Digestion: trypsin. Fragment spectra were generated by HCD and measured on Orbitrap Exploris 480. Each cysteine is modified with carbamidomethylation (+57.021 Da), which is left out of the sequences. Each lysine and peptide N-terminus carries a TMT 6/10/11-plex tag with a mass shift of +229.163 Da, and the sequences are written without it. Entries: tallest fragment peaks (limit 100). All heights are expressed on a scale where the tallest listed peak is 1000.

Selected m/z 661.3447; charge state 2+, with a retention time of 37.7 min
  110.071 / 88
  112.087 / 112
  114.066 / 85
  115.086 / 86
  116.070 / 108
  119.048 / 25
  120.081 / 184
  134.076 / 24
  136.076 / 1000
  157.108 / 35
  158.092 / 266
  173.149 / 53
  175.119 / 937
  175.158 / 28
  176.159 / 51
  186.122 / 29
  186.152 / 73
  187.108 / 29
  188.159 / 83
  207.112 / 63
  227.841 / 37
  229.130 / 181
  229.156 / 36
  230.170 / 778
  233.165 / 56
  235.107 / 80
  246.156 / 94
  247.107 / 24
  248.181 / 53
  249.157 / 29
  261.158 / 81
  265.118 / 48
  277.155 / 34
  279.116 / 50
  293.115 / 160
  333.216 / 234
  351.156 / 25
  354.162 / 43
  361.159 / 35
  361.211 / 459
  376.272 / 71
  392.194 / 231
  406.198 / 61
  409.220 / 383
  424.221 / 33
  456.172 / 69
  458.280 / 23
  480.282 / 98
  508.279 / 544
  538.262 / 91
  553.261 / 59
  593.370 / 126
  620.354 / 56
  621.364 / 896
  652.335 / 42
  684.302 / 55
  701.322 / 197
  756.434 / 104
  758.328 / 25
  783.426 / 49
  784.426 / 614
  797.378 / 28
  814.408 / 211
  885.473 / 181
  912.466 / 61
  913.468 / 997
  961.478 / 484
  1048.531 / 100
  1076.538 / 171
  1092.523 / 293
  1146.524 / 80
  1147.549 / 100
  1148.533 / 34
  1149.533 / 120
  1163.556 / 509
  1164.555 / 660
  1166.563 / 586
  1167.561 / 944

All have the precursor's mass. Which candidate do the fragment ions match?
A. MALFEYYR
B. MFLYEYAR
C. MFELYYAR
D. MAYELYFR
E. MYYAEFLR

B
Looking at matched b and y ions, we get 4 for A, 13 for B, 10 for C, 4 for D and 4 for E.

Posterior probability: 0.99
Peak identities: 136.076 = Y immonium, 913.468 = b5, 175.119 = y1, 621.364 = b3, 230.170 = intact tag, 784.426 = b4, 508.279 = b2, 961.478 = y7, 361.211 = b1, 409.220 = y3, 158.092 = y1-NH3, 333.216 = a1, 392.194 = y3-NH3, 814.408 = y6, 701.322 = y5, 120.081 = F immonium, 229.130 = y2-NH3, 885.473 = a5, 1076.538 = b6, 293.115 = internal YE, 593.370 = a3, 112.087 = R-NH3 immonium, 756.434 = a4, 1048.531 = a6, 480.282 = a2, 246.156 = y2, 538.262 = y4, 261.158 = internal FL, 235.107 = internal YA, 207.112 = internal YA-CO, 406.198 = internal LYE, 233.165 = internal FL-CO, 684.302 = y5-NH3, 265.118 = internal YE-CO, 652.335 = precursor-H2O(2+), 157.108 = y1-H2O, 277.155 = internal LY, 424.221 = internal FLY, 249.157 = internal LY-CO, 797.378 = y6-NH3